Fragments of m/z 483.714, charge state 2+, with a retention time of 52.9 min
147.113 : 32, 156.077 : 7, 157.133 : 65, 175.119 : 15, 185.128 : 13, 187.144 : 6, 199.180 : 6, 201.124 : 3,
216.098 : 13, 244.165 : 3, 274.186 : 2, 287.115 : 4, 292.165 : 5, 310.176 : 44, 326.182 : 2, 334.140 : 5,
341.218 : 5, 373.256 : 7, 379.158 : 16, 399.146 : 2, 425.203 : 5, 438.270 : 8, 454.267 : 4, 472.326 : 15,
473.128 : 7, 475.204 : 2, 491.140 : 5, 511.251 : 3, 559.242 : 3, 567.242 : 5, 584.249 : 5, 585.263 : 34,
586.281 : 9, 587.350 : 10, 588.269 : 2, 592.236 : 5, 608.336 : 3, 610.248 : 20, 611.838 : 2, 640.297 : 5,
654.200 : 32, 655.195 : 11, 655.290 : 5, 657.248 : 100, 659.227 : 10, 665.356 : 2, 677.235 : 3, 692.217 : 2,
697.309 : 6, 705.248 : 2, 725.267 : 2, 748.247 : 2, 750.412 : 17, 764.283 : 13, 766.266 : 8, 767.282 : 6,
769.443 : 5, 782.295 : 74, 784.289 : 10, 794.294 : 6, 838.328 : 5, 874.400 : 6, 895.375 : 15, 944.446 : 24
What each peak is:
m/z 657.248: b(6)
m/z 782.295: y(6)
m/z 157.133: a(2)
m/z 310.176: y(2)
m/z 147.113: y(1)
m/z 379.158: b(4)
m/z 895.375: y(7)
m/z 764.283: y(6)-H2O
m/z 185.128: b(2)
m/z 473.128: internal GD(+21.98)YD
m/z 292.165: y(2)-H2O
m/z 425.203: y(3)
m/z 588.269: y(4)
Best match: ALGDYDYK and a sodium ion in place of a proton (+21.982 Da), position not fixed by the fragments (prob. 90%)
Taxon: Rattus norvegicus; Measured neutral mass: 965.413 Da

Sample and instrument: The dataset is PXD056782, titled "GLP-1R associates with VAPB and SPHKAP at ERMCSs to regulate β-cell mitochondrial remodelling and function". Species: Rattus norvegicus. The study asks how the activated GLP-1 receptor in pancreatic beta cells links to mitochondrial remodelling. Anti-FLAG co-immunoprecipitates from rat INS-1 832/3 cells stably expressing SNAP/FLAG-tagged human GLP-1R were analysed by label-free LC-MS/MS to define receptor interactors under vehicle versus brief agonist stimulation. Experimental condition: material: beta cell line (insulinoma cells); extract: anti-FLAG co-immunoprecipitate, on-bead tryptic digest. Digestion protease: trypsin. Acquisition details: instrument Q Exactive, fragmentation HCD.